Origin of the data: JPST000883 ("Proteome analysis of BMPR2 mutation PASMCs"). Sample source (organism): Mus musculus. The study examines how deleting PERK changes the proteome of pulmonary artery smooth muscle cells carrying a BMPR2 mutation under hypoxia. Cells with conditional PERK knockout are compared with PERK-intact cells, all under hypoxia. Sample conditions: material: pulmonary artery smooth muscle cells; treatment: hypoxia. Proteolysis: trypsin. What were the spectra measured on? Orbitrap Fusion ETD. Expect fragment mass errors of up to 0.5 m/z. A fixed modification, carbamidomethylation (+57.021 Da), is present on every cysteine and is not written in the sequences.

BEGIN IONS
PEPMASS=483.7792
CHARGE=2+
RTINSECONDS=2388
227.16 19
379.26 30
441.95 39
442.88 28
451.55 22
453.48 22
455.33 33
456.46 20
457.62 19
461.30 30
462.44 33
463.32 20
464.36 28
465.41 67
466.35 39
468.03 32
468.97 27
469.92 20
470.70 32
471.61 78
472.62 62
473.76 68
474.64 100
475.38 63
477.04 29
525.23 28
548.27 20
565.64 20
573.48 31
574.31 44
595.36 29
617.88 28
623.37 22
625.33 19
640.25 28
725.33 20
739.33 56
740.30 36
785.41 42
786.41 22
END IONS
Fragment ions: parent-H2O++ 474.64; b7 785.41; y4 525.23; b7 13C 786.41; y6 725.33
Rank 1: IKTVTLEY (90%)
Elemental formula: C45H75N9O14 | Theoretical neutral mass: 965.5433 Da | Precursor error: +0.5 ppm | Backbone bonds with an ion: 3 of 7 | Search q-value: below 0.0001 | Organism: Mus musculus | Neutral mass: 965.544 Da | Order not shown by the fragments: I1-K2, T3-V4, T5-E7